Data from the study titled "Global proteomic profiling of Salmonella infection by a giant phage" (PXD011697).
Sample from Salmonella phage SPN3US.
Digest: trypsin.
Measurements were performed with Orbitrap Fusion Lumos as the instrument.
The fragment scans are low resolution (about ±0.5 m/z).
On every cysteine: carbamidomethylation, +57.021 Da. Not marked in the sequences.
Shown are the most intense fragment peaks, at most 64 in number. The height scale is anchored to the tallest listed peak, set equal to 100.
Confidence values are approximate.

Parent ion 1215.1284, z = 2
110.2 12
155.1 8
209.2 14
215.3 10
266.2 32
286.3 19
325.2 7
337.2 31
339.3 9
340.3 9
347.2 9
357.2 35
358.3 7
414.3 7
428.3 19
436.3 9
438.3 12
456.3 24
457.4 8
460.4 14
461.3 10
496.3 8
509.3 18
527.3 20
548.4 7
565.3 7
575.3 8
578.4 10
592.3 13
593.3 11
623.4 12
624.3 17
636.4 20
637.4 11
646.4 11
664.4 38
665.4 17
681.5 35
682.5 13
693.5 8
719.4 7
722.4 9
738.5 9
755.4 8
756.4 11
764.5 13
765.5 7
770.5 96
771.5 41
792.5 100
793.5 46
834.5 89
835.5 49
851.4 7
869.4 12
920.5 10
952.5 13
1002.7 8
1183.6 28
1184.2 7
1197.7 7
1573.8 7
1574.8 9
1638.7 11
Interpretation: TLAAVAHQPLYTTLDPLQSM[+15.9949]SR
Match probability: 99%
Modified residues: oxidation on M20; Formula: C106H173N29O34S; Error: +0.1 ppm; Explained intensity: 52%; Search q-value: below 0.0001; Observed mass: 2428.242 Da; Order taken from the database: T1-L2, P9-L10, Y11-D15, P16-L17, S19-R22
Annotation:
| m/z | ion |
|---|---|
| 110.2 | H immonium |
| 215.3 | b2+ |
| 286.3 | b3+ |
| 339.3 | b4-H2O+ |
| 340.3 | b4-NH3+ |
| 357.2 | b4+ |
| 358.3 | b4+ isotope |
| 428.3 | a5+ |
| 438.3 | b5-H2O+ |
| 456.3 | b5+ |
| 457.4 | b5+ isotope |
| 496.3 | y4+ |
| 509.3 | b6-H2O+ |
| 527.3 | b6+ |
| 624.3 | y5+ |
| 636.4 | a7+ |
| 646.4 | b7-H2O+ |
| 664.4 | b7+ |
| 665.4 | b7+ isotope |
| 719.4 | y6-H2O+ |
| 764.5 | a8+ |
| 792.5 | b8+ |
| 793.5 | b8+ isotope |
| 834.5 | y7+ |
| 835.5 | y7+ isotope |
| 1002.7 | b10+ |